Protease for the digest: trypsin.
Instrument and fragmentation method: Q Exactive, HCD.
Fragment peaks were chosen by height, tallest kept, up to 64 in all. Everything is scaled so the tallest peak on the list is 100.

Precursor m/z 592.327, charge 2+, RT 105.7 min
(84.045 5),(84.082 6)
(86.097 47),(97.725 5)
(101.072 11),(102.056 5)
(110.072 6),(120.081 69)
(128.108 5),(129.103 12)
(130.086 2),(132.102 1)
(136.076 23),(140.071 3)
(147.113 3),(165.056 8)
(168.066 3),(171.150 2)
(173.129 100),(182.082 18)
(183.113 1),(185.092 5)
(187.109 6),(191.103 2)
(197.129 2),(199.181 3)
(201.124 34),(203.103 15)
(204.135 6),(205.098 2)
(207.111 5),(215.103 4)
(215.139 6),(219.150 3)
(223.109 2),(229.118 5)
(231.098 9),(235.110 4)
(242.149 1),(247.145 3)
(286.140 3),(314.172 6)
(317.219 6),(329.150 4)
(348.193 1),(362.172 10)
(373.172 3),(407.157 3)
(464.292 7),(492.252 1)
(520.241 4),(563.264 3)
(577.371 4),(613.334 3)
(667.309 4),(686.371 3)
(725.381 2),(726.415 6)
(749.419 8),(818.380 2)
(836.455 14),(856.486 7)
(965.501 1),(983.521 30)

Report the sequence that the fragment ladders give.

From precursor m/z 592.327 and charge 2+, the neutral mass comes to 1182.639 Da.

y series, reading in from the C-terminus, initial value water plus a proton (19.018):
y1 147.113: +128.095 = K
y2 204.135: +57.022 = G
y3 317.219: +113.084 = L/I
y4 464.292: +147.073 = F
y5 577.371: +113.079 = L/I
y7 749.419: +172.048 = a gap that could be D + G
y8 836.455: +87.036 = S
y9 983.521: +147.066 = F
Delta (MH+ - last y): 200.13 = a gap that could be L/I + S, or T + V

The b series is read from the N-terminus and starts from a proton (1.007):
b2 201.124: +200.117 = a gap that could be L/I + S, or T + V
b3 348.193: +147.069 = F
b5 492.252: +144.059 = a gap that could be G + S

Joining the ladders at b 492.252 and y 749.419: 57.02 = G
Joining the ladders at b 492.252 and y 577.371: 115.03 = D

So far the sequence reads [gap 200.117]FSGDLFLGK, with masses in place of the unread parts. Any L could be I.

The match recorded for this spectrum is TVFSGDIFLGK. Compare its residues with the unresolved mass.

200.117: TV, 200.116 by calculation
The whole peptide comes to 1182.628 Da, against 1182.639 measured.

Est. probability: 0.99
Matched peaks:
84.082 imm(K-NH3)
86.097 imm(L/I)
120.081 imm(F)
129.103 y(1)-H2O
130.086 y(1)-NH3
147.113 y(1)
173.129 a(2)
183.113 b(2)-H2O
187.109 y(2)-NH3
201.124 b(2)
204.135 y(2)
219.150 int(VF-CO)
229.118 int(DI)
235.110 int(FS)
247.145 int(VF)
286.140 int(GDI)
317.219 y(3)
348.193 b(3)
373.172 int(SGDI)
407.157 int(FSGD)
464.292 y(4)
492.252 b(5)
577.371 y(5)
749.419 y(7)
836.455 y(8)
983.521 y(9)